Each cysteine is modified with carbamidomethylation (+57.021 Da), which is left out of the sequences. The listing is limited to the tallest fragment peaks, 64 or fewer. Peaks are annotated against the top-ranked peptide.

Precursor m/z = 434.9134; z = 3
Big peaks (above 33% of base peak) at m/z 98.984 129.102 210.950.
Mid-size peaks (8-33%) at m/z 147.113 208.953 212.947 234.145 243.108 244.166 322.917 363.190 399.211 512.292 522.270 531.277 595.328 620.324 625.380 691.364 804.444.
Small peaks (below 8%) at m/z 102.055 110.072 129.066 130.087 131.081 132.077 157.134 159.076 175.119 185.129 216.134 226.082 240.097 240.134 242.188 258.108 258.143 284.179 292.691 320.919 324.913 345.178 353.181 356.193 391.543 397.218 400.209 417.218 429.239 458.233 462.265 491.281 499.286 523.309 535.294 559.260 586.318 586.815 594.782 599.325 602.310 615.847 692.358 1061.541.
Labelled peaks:
y1	147.113
y2	234.145
y3	363.190
y4	491.281
y5	620.324
y6	691.364
y7	804.444
y9	1061.541
y9++	531.277
y10++	595.328
y10+++	397.218
b2	242.188
b4	499.286
b9++	535.294
y1-H2O	129.102
y1-NH3	130.087
y2-H2O	216.134
y3-H2O	345.178
y5-H2O	602.310
y9-H2O++	522.270
y10-H2O++	586.318
y10-NH3++	586.815
b8-NH3++	462.265
precursor-NH3+++	429.239
immonium E	102.055
Matches:
* LKEQLAEKESK [0.99]
Modified residues: none | Theoretical neutral mass: 1301.7191 Da | Explained intensity: 44% | Bonds covered: 9 of 10 | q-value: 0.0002 | Observed mass: 1301.718 Da

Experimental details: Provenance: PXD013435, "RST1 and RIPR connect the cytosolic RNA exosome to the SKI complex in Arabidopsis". The sample analysed here came from Arabidopsis thaliana. Sample conditions: strain: Col-0; material: flower buds. Digestion enzyme: trypsin. Recorded on Q Exactive.